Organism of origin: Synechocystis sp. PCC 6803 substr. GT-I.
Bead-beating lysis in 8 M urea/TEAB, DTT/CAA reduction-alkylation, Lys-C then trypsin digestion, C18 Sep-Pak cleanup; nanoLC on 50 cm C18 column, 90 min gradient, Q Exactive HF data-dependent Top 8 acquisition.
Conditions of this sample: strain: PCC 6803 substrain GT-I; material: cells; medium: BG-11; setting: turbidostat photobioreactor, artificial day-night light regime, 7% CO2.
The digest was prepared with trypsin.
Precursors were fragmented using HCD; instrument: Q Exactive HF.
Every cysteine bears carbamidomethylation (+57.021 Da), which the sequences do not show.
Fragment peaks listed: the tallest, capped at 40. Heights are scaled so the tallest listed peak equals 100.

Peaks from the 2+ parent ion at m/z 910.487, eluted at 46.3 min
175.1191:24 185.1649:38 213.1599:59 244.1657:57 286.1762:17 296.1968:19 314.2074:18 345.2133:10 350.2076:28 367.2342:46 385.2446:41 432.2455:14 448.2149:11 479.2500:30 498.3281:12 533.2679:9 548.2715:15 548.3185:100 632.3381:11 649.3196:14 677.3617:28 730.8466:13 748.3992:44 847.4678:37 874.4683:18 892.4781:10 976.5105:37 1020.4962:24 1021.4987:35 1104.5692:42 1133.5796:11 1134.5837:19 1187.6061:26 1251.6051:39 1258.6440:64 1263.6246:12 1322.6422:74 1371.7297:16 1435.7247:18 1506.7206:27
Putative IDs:
  VLTAIAM[Oxidation]QEVAEPYIR 99%
Mods: oxidation on M7 | Formula: C81H134N20O25S | Calculated monoisotopic mass: 1818.9550 Da | Explained intensity: 68% | Bond coverage: 12 of 15 | Protein match: Uridylate kinase (pyrH, P74457) | Taxon: Synechocystis sp. | Neutral mass: 1818.959 Da | Order not fixed by the main ion series: V1-L2, P13-I15
Ion assignments:
- y1, 175.12
- a2, 185.16
- b2, 213.16
- int. LTA, 286.18
- b3-H2O, 296.20
- b3, 314.21
- b4-H2O, 367.23
- b4, 385.24
- b5, 498.33
- y4, 548.32
- y5, 677.36
- y6, 748.40
- y7, 847.47
- y8, 976.51
- y9, 1104.57
- y10-CH4SO, 1187.61
- y10, 1251.61
- y11-CH4SO, 1258.64
- y11, 1322.64
- y12-CH4SO, 1371.73
- y12, 1435.72